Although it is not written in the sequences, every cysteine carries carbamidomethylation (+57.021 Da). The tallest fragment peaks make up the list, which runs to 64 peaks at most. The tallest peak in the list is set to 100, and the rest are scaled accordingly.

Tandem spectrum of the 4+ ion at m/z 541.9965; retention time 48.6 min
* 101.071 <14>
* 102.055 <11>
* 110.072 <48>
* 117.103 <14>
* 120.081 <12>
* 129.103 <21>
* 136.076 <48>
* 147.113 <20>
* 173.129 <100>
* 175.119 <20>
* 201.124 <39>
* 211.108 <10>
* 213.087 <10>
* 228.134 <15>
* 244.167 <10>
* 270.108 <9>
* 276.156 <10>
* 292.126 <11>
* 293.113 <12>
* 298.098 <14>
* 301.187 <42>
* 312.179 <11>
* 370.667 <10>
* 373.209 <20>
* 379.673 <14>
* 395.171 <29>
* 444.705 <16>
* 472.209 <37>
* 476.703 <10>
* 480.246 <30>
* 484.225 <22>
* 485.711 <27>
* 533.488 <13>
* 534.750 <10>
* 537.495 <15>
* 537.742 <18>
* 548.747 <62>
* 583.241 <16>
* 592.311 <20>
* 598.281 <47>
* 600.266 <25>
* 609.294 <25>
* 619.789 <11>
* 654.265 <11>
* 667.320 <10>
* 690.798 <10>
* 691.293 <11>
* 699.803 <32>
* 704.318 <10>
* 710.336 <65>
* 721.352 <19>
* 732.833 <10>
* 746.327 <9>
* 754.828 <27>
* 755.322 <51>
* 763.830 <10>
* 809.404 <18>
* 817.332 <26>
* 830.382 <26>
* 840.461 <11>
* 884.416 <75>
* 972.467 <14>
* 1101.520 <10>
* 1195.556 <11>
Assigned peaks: 175.119 y1, 312.179 y2, 472.209 y3, 600.266 y4, 379.673 y6^2, 485.711 y8^2, 667.320 b5, 830.382 b6, 484.225 b7^2, 548.747 b8^2, 1195.556 b9, 598.281 b9^2, 704.318 b11^2, 732.833 b12^2, 583.241 y4-NH3, 292.126 y4-NH3^2, 370.667 y6-H2O^2, 476.703 y8-H2O^2, 537.495 p-H2O^4, 537.742 p-NH3^4, 270.108 internal-PDG, 101.071 Q immonium, 102.055 E immonium, 110.072 H immonium, 120.081 F immonium, 136.076 Y immonium
Best hit: RFFESYHEVPDGTQCHR
Est. probability: 0.99
Calculated mass: 2163.9545 Da
Explained intensity: 38%
Backbone bonds with an ion: 11 of 16
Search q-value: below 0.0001
From protein: NADH dehydrogenase [ubiquinone] 1 alpha subcomplex subunit 11 (Ndufa11, Q9D8B4)
Protein positions: 4-20
Organism: Mus musculus
Order not fixed by the main ion series: R1-S5, P10-D11
Looks chimeric with: SIYEYQPGK (2+), giving 147.113 y1, 201.124 b2, 301.187 y3, 592.311 y5, 721.352 y6, 884.416 y7

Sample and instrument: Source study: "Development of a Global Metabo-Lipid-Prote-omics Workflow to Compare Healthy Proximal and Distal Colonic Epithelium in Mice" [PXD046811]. Material from Mus musculus was analysed. Proximal and distal colonic epithelium of healthy wild-type mice were compared using a combined metabolomics, lipidomics and proteomics workflow. Each colon region was sampled from four mice in three biopsies each. The proteomics data are label-free. Protease: trypsin. Tandem mass spectra were obtained on Q Exactive HF-X by means of HCD fragmentation.